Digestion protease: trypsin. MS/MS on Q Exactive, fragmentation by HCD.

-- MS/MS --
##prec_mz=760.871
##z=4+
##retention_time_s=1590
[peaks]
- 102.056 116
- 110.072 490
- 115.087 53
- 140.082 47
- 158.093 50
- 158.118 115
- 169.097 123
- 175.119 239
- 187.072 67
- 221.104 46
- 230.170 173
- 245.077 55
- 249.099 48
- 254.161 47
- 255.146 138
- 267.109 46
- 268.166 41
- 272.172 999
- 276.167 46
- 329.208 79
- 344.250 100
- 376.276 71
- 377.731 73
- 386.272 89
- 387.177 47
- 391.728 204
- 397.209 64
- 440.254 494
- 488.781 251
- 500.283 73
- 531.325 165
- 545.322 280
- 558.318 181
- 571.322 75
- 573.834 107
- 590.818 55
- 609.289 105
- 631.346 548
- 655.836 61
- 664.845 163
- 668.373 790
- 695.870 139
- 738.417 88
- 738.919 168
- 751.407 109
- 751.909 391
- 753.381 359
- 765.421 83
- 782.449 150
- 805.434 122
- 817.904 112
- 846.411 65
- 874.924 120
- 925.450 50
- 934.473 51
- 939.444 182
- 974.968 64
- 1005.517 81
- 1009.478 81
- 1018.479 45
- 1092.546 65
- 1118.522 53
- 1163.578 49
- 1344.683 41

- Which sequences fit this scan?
  [+229.1629]-RPGGAGGPPIGDEDEGGEASAEHPAVEPR [0.99]

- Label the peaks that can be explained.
  - 175.119: y1
- 272.172: y2
- 500.283: y4
- 571.322: y5
- 668.373: y6
- 805.434: y7
- 934.473: y8
- 1005.517: y9
- 1092.546: y10
- 1163.578: y11
- 386.272: b1
- 782.449: b7
- 391.728: b7++
- 440.254: b8++
- 488.781: b9++
- 545.322: b10++
- 573.834: b11++
- 631.346: b12++
- 695.870: b13++
- 753.381: b14++
- 817.904: b15++
- 846.411: b16++
- 874.924: b17++
- 939.444: b18++
- 974.968: b19++
- 1018.479: b20++
- 1118.522: b22++
- 158.093: y1-NH3
- 254.161: y2-H2O
- 255.146: y2-NH3
- 765.421: b7-NH3
- 1009.478: b20-H2O++
- 169.097: internal PA
- 187.072: internal EG
- 245.077: internal DE
- 249.099: internal EH-H2O
- 267.109: internal EH
- 268.166: internal PIG
- 397.209: internal PAVE
- 609.289: internal PPIGDE
- 102.056: E immonium
- 110.072: H immonium
- 230.170: tag ion

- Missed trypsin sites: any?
  There are none.

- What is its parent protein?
  Protein phosphatase 1 regulatory subunit 12C (Ppp1r12c, Q3UMT1), residues 368 to 396.